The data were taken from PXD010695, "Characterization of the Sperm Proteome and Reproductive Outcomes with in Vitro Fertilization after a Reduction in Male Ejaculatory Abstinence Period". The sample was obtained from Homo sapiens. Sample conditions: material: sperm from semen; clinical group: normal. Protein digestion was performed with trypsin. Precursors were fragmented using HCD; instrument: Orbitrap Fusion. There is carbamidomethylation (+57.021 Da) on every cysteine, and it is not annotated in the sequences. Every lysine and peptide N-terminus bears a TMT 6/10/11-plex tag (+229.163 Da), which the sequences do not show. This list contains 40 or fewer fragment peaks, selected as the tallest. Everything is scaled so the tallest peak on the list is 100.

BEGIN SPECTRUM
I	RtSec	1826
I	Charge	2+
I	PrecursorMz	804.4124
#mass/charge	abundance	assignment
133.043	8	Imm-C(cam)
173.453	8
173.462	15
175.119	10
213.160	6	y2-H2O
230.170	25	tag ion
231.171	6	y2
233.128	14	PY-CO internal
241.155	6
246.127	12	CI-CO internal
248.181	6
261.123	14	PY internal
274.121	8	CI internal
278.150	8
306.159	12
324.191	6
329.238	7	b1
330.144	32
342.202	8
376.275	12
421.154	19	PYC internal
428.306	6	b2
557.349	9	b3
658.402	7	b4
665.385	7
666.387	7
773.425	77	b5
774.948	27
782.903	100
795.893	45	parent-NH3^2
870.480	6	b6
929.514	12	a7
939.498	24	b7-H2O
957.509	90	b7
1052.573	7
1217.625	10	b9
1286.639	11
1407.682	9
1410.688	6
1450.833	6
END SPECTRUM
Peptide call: VVETDPSPYCIV (confidence 99%)
Chemical formula: C69[13C]4H115N14[15N]O23S; Precursor mass error: -0.8 ppm; Intensity explained: 57%; Bonds covered: 9 of 11; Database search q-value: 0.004; Taxon: Homo sapiens; Measured neutral mass: 1606.810 Da; Cleavage: one end was not made by the enzyme; Residues whose order the peaks leave open: P8-Y9, I11-V12